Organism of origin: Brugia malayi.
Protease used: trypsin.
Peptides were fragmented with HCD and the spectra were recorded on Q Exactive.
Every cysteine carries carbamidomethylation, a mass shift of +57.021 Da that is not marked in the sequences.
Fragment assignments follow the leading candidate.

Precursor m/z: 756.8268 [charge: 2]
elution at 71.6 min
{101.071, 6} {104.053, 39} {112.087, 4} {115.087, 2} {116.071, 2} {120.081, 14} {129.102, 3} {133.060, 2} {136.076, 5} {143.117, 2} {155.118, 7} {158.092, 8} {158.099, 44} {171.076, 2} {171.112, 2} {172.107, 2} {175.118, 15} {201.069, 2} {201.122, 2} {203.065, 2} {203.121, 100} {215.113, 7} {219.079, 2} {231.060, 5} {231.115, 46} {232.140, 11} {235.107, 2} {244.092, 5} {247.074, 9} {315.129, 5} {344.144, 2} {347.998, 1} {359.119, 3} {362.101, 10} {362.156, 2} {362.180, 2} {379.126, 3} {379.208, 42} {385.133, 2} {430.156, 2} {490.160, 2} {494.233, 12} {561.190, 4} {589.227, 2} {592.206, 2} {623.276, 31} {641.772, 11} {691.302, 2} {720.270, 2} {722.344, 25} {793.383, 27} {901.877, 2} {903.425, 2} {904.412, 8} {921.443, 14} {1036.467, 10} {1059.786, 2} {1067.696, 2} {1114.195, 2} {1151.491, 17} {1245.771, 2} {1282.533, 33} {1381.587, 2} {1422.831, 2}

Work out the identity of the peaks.
- immonium Q, 101.071
- immonium M, 104.053
- immonium R-NH3, 112.087
- immonium F, 120.081
- internal-AV-CO, 143.117
- y1-NH3, 158.092
- internal-AV, 171.112
- y1, 175.118
- internal-DD-CO, 203.065
- a2, 203.121
- y2-NH3, 215.113
- internal-MD-CO, 219.079
- internal-DD, 231.060
- b2, 231.115
- y2, 232.140
- internal-DQ, 244.092
- internal-MD, 247.074
- internal-DQA, 315.129
- b3-H2O, 344.144
- internal-DDQ, 359.119
- internal-MDD, 362.101
- b3, 362.156
- y3-NH3, 362.180
- y3, 379.208
- internal-DDQA, 430.156
- internal-MDDQ, 490.160
- y4, 494.233
- b5, 592.206
- y5, 623.276
- y11 2+, 641.772
- y12 2+, 691.302
- b6, 720.270
- y6, 722.344
- y7, 793.383
- y8-H2O, 903.425
- y8-NH3, 904.412
- y8, 921.443
- y9, 1036.467
- y10, 1151.491
- y11, 1282.533

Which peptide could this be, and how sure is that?
MVMDDQAVEDFGR (near certain)

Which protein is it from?
fumarate reductase (NADH) (Bm4209, A0A4E9EZ85), residues 375 to 387; number of other genes with the same peptide: 2.

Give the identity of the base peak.
The peak at m/z 203.121 comes from a2, that is, the first 2 residues (MV), charge 1+, minus CO.